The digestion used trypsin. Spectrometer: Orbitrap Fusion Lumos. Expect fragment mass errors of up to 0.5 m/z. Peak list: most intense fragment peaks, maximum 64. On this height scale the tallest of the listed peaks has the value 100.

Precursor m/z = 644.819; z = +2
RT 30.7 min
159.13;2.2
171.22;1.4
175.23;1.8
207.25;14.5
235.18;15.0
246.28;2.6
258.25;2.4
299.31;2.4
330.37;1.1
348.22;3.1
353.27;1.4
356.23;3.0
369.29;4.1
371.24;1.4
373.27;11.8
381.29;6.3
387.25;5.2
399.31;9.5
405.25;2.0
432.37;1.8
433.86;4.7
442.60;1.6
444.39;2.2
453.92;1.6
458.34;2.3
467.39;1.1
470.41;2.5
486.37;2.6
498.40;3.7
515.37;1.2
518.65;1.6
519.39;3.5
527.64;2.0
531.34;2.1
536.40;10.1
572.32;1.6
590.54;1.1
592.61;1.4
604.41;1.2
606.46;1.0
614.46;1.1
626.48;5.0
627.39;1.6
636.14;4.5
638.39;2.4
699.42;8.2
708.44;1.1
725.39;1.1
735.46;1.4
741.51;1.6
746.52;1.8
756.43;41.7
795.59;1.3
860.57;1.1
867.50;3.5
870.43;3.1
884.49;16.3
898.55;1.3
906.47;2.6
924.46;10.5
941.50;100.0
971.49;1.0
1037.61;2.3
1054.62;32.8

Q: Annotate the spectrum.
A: y_3 373.27, y_4 536.40, y_5 699.42, y_6 756.43, y_7 884.49, y_8 941.50, y_9 1054.62, b_2 235.18, b_3 348.22, b_4 405.25, y_2-H2O 258.25, y_3-NH3 356.23, y_7-NH3 867.50, y_7-H2O 2+ 433.86, y_8-NH3 924.46, y_9-NH3 1037.61, b_4-H2O 387.25, a_2 207.25

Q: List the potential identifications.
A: SFIGQGYYPTR, probability 0.99

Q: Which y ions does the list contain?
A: y3, y4, y5, y6, y7, y8 and y9.

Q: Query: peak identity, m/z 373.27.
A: The signal at m/z 373.27 corresponds to y_3, namely the last 3 residues (PTR), charge 1+.

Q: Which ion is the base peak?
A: The identity of the m/z 941.50 peak is y_8: the last 8 residues (GQGYYPTR), charge 1+.

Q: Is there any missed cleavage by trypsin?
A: None were missed.